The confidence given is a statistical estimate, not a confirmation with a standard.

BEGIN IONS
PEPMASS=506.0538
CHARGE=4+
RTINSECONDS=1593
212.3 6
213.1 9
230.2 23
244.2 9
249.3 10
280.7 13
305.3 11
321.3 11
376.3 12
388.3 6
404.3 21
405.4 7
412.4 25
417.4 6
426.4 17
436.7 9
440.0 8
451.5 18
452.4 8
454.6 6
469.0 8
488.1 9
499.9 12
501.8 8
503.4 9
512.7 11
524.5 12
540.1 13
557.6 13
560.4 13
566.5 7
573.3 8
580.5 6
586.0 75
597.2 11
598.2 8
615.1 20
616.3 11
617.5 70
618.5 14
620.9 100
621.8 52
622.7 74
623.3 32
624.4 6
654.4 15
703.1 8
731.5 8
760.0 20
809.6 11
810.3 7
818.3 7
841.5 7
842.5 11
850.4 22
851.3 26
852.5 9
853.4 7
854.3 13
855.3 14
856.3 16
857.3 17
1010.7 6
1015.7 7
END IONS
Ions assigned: y1 +K(tmtpro) (451.5) | y2 +D (566.5) | y3^2 +K(tmtpro) (499.9) | y4^2 +D (557.6) | y5^2 +G (586.0) | y6^2 +H (654.4) | y7^2 +P (703.1) | y8^2 +G (731.5) | y8^3 (488.1) | y9^2 +G (760.0) | y10^2 +V (809.6) | b1 +(tmtpro)-V (404.3) | b2 +V (503.4) | b3 +G (560.4) | b4 +G (617.5) | b6^2 +PH (426.4) | b8^2 +GD (512.7) | b6-H2O^2 (417.4) | a1 (376.3) | p-H2O^4 (501.8) | b1 isotope (405.4) | y1 isotope (452.4) | b4 isotope (618.5)
Candidate sequences:
- (tmtpro)-VVGGPHGDK(tmtpro)DK(tmtpro) | very high, 99%
Modifications: a TMTpro tag on the N-terminus, a TMTpro tag on K9 and a TMTpro tag on K11
Calculated mass: 2020.1887 Da
Intensity explained: 37%
Protein match: BTB/POZ domain-containing protein KCTD3 (KCTD3, Q9Y597)
Position in protein: 238-248
Species: Homo sapiens
Observed mass: 2020.186 Da

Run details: Origin (species): Homo sapiens. Enzyme used for proteolysis: trypsin. Instrument: Orbitrap Eclipse; fragmentation: HCD. Fragments were measured at unit resolution, so match them within 0.5 m/z.